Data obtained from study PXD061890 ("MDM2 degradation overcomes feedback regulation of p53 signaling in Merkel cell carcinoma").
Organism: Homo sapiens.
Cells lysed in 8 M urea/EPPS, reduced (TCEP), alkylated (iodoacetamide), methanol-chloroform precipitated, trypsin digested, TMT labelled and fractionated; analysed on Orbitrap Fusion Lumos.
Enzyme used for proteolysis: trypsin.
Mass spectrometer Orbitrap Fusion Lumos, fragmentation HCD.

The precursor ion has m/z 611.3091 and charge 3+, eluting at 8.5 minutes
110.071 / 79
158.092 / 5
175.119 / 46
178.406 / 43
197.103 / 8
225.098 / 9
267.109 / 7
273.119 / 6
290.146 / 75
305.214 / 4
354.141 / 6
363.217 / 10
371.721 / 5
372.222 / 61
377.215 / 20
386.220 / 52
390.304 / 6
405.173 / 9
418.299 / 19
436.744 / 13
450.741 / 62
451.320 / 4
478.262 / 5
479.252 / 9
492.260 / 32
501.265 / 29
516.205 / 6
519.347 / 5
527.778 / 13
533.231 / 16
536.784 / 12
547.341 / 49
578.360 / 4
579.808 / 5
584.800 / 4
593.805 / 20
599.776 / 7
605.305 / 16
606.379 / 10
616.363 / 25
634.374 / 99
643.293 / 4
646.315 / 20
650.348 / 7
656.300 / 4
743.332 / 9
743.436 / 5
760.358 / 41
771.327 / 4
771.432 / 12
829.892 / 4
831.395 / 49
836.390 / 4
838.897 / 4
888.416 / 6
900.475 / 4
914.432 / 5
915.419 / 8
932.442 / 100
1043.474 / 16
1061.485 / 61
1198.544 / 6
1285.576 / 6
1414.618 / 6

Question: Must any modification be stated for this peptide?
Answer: Yes, the peptide carries a TMTpro tag on the N-terminus.

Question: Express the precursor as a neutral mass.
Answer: 1830.905 Da, i.e. (m/z − 1.00728) × 3.

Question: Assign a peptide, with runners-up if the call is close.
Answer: (tmtpro)-IESHETANLQDDR, high, 99%

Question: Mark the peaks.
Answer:
m/z 110.071: immonium H
m/z 158.092: y1-NH3
m/z 175.119: y1
m/z 197.103: int(SH-CO)
m/z 225.098: int(SH)
m/z 267.109: int(HE)
m/z 273.119: y2-NH3
m/z 290.146: y2
m/z 305.214: tag ion
m/z 354.141: int(ESH)
m/z 377.215: b4-H2O²⁺
m/z 386.220: b4²⁺
m/z 390.304: a1
m/z 405.173: y3
m/z 418.299: b1
m/z 450.741: b5²⁺
m/z 492.260: b6-H2O²⁺
m/z 501.265: b6²⁺
m/z 516.205: y4-NH3
m/z 519.347: a2
m/z 527.778: b7-H2O²⁺
m/z 533.231: y4
m/z 536.784: b7²⁺
m/z 547.341: b2
m/z 584.800: b8-H2O²⁺
m/z 593.805: b8²⁺
m/z 599.776: y10²⁺
m/z 605.305: precursor-H2O³⁺
m/z 606.379: a3
m/z 616.363: b3-H2O
m/z 634.374: b3
m/z 643.293: y11²⁺
m/z 646.315: y5
m/z 650.348: b9²⁺
m/z 743.332: y6-NH3
m/z 743.436: a4
m/z 760.358: y6
m/z 771.432: b4
m/z 831.395: y7
m/z 900.475: b5
m/z 914.432: y8-H2O
m/z 915.419: y8-NH3
m/z 932.442: y8
m/z 1043.474: y9-H2O
m/z 1061.485: y9
m/z 1198.544: y10
m/z 1285.576: y11
m/z 1414.618: y12

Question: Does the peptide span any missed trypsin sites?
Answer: Missed cleavages: none.

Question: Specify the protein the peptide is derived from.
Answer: PHD finger protein 3 (PHF3, Q92576), residues 459 to 471.

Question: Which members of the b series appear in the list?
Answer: b1, b2, b3, b4, b5, b6, b7, b8 and b9.

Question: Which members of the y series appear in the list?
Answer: y1, y2, y3, y4, y5, y6, y7, y8, y9, y10, y11 and y12.